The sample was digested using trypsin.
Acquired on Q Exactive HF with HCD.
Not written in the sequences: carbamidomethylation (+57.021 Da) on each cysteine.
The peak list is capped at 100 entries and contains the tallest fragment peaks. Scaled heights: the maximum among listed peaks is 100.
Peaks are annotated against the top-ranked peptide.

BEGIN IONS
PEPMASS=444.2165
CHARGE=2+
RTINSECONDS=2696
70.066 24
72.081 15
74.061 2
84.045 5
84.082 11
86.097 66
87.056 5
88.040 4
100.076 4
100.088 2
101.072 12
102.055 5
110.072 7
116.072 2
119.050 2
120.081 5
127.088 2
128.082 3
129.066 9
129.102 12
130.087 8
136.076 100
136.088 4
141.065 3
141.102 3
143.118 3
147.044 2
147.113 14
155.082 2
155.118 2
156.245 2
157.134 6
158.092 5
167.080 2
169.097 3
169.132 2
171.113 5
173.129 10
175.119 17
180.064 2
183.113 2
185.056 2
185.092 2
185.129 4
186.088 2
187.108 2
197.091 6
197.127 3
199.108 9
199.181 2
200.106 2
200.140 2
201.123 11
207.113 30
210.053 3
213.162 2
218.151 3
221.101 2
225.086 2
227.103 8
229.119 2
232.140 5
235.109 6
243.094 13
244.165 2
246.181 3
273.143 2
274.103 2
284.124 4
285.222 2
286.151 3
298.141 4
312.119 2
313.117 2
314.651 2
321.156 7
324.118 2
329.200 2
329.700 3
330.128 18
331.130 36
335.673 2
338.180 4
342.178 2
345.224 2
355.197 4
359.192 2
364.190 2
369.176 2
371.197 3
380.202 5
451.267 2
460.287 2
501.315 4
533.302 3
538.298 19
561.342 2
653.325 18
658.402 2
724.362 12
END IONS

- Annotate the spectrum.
  y1 (175.119), y2 (338.180), y3 (451.267), y4 (538.298), y5 (653.325), y6 (724.362), b2 (235.109), y1-17 (158.092), y2-17 (321.156), a2 (207.113), internal SL-28 (173.129), internal SL-18 (183.113), internal SL (201.123), internal ADS (274.103), imm. L/I (86.097), imm. D (88.040), imm. Y (136.076)

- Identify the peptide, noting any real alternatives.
  YADSLYR (0.99)